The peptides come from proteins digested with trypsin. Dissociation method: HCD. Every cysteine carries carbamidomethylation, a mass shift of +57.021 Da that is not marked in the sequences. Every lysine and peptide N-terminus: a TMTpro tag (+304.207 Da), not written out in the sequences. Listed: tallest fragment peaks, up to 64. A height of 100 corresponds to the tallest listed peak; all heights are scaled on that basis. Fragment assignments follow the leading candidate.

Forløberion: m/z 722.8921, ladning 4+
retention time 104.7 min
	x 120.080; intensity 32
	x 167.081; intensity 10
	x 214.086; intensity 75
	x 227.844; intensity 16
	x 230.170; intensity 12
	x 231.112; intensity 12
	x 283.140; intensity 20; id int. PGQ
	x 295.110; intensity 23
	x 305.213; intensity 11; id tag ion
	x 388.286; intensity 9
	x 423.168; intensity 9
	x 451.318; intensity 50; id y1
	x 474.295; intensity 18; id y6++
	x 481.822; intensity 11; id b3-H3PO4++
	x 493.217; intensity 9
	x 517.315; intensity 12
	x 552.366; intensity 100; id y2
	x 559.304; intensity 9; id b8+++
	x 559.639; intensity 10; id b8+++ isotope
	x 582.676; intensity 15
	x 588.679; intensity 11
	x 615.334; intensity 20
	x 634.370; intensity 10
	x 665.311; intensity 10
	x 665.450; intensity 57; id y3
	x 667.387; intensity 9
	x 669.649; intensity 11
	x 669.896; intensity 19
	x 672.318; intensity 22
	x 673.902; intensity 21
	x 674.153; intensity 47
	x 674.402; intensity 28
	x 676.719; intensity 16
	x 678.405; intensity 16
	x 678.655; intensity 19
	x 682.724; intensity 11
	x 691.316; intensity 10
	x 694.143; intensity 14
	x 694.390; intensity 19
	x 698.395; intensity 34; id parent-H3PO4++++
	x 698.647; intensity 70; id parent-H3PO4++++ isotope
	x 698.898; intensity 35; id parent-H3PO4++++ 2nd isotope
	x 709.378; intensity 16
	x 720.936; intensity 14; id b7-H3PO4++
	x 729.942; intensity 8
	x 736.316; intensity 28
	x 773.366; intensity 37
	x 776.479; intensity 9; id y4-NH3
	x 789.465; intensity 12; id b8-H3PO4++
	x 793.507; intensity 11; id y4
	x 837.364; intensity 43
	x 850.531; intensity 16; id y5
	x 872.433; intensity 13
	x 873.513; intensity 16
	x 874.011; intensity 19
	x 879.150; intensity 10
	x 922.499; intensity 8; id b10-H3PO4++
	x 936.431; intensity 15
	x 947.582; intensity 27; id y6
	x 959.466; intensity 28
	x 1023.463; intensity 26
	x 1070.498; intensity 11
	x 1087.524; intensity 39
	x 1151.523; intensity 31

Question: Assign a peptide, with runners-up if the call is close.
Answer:
1. RKS(ph)NHLNHVS(ph)PGQLTK	99%

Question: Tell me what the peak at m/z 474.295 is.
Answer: At m/z 474.295 the ion is y6++, which denotes the last 6 residues (PGQLTK), charge 2+.

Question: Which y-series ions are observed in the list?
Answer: y1, y2, y3, y4, y5 and y6.

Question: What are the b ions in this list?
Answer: b8.